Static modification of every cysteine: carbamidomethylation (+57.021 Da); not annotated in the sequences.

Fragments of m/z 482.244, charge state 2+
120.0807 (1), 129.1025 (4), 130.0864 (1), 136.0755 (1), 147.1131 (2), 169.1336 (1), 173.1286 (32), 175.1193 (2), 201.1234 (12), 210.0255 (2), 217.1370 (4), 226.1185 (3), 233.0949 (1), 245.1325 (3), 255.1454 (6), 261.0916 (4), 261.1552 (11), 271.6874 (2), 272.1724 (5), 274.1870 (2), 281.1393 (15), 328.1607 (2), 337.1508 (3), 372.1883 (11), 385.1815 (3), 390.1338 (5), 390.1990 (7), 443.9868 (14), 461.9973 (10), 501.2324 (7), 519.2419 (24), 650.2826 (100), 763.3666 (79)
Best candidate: SLIMEENK - secure
Monoisotopic mass: 962.4743 Da | Intensity explained: 81% | Bonds covered: 6 of 7 | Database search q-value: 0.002 | Protein: Multimerin-2 (MMRN2, Q9H8L6) | Position in protein: 454-461 | Organism: Homo sapiens
Identified fragments: 147.1131 y1, 261.1552 y2, 390.1990 y3, 519.2419 y4, 650.2826 y5, 763.3666 y6, 201.1234 b2, 129.1025 y1-H2O, 130.0864 y1-NH3, 372.1883 y3-H2O, 501.2324 y4-H2O, 173.1286 a2, 217.1370 internal IM-CO, 233.0949 internal ME-CO, 245.1325 internal IM, 261.0916 internal ME, 390.1338 internal MEE

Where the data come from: Sample species: Homo sapiens. Recorded for this sample: clinical group: ovarian cancer metastasis; extract: ECM enrichment, urea solubilization, trypsin digest. Protease: trypsin. The instrument in this experiment was Q Exactive.